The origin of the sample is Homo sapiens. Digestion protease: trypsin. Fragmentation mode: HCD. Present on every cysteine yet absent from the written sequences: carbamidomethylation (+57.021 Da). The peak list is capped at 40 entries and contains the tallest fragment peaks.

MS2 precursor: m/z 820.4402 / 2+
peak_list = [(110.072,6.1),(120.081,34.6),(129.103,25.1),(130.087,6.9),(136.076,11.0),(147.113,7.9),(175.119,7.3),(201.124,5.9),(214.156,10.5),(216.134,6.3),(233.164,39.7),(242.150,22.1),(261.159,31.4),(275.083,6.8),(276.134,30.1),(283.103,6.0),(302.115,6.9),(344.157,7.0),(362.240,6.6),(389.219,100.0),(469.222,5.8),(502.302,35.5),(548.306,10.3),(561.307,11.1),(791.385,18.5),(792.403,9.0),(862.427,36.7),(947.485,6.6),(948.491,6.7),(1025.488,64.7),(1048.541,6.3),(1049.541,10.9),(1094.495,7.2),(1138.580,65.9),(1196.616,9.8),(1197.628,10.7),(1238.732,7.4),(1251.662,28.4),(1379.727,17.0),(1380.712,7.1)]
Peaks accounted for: 147.113: y1 +K, 362.240: y3 +SK, 548.306: y5 +GE, 791.385: y7 +NE, 862.427: y8 +A, 1025.488: y9 +Y, 1138.580: y10 +L, 1251.662: y11 +I, 1379.727: y12 +Q, 261.159: b2 +IF, 389.219: b3 +Q, 502.302: b4 +I, 129.103: y1-18, 130.087: y1-17, 233.164: a2, 214.156: internal-QI-28, 216.134: internal-SK, 242.150: internal-QI, 276.134: internal-FQ, 120.081: F immonium, 136.076: Y immonium
Top candidate: IFQILYANEGESKK (confidence 99%)
PTMs: none
Elemental formula: C75H118N18O23
Theoretical neutral mass: 1638.8617 Da
Cleavages seen: 9 of 13
Species: Homo sapiens
Observed mass: 1638.866 Da